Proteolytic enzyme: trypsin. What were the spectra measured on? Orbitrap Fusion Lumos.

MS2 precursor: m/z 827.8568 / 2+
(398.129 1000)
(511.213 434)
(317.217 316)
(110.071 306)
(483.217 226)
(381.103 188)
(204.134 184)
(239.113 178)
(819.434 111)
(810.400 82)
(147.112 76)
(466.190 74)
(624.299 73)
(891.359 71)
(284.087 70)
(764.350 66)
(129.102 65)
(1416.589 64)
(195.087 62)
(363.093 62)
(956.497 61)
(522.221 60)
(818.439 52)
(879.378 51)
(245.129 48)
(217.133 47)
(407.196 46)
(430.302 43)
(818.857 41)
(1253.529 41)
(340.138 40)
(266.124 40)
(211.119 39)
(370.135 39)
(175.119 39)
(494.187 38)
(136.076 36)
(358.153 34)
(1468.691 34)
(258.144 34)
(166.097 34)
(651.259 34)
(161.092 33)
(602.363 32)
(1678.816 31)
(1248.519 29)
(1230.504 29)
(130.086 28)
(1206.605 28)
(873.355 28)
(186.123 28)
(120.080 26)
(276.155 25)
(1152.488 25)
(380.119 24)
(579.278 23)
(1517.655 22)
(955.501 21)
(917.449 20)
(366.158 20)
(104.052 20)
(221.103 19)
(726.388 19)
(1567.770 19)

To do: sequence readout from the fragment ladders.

Precursor (2+) at m/z 827.8568: neutral mass 1653.699 Da.

y series | from C-terminus | start H2O + H+ (19.018):
y1 147.112: +128.094 = K
y2 276.155: +129.043 = E
y3 407.196: +131.041 = M
y4 522.221: +115.025 = D
y5 651.259: +129.038 = E
y6 764.350: +113.091 = L/I
y7 879.378: +115.028 = D
y9 1152.488: +273.110 = a gap, perhaps C(+57.02) + L/I, or S + W
y10 1253.529: +101.041 = T
y11 1416.589: +163.060 = Y
y12 1517.655: +101.066 = T
How far from the last y ion to MH+? 137.05 = H

b fragments, read from the N-terminus, starting with one proton (1.007):
b2 239.113: +238.106 = a gap, perhaps H + T
b 891.359: +652.246 = a gap of unknown composition
b 1248.519: +357.160 = a gap of unknown composition
Last b ion to MH+ minus water: 388.18 = a gap of unknown composition

These singly charged ions give only part of the sequence: HTYT(273.110 Da)DLEDMEK. L = Leu or Ile.

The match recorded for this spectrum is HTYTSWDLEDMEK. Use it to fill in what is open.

273.110 Da is SW, whose residues add up to 273.111.
Calculated mass 1653.698 Da; observed 1653.699 Da.

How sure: almost certain, 99%
Annotated peaks: 110.071: immonium H, 239.113: b2, 147.112: y1, 891.359: b7, 764.350: y6, 129.102: y1-H2O, 1416.589: y11, 522.221: y4, 879.378: y7, 407.196: y3, 818.857: precursor-H2O^2, 1253.529: y10, 211.119: a2, 136.076: immonium Y, 258.144: y2-H2O, 651.259: y5, 1248.519: b10, 1230.504: b10-H2O, 130.086: y1-NH3, 873.355: b7-H2O, 276.155: y2, 1152.488: y9, 1517.655: y12, 104.052: immonium M, 221.103: b2-H2O